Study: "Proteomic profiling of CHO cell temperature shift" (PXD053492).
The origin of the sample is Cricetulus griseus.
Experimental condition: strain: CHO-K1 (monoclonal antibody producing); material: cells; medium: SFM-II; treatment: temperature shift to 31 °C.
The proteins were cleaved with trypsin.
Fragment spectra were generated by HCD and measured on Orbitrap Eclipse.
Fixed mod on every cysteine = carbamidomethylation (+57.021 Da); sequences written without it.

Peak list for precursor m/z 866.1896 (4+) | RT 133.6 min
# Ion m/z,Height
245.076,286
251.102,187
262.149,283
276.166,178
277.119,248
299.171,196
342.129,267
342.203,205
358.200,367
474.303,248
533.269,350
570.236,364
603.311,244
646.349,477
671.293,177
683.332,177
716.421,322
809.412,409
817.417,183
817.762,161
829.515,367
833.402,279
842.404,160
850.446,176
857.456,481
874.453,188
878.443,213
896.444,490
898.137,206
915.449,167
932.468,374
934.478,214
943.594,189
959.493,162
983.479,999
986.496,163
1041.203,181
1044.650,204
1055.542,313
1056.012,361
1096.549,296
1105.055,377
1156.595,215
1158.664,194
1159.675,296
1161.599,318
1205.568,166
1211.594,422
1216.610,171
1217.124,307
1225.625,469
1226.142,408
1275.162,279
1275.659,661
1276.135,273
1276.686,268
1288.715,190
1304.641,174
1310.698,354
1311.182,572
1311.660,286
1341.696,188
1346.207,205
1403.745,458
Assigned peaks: 1275.659 y22++ 13C; 1225.625 y21++; 809.412 y14++; 1105.055 y19++; 1310.698 y23++; 1161.599 y20++; 1055.542 y18++; 1217.124 y21-NH3++; 1096.549 y19-NH3++; 1275.162 y22++; 934.478 y16++; 1346.207 y24++; 342.203 b3; 299.171 AVQ internal; 817.417 y21+++; 850.446 y22+++; 1304.641 y11; 1216.610 y21-H2O++; 1205.568 y10; 959.493 y26+++; 842.404 b8
Proposed sequence: DLIDEGQAAVQLVNQLHDVVVENEDLSDKQK
Assignment confidence: 90%
PTMs: none; Precursor mass error: -0.8 ppm; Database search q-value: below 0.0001; Neutral mass: 3460.729 Da
Further peaks fit a co-eluting peptide: FEVNISELPDEIDISSYIEQTR/3 at m/z 866.42, with 276.166 y2; 277.119 b2; 533.269 y4; 603.311 b5; 646.349 y5; 896.444 y7; 932.468 b8; 983.479 y8; 1211.594 y10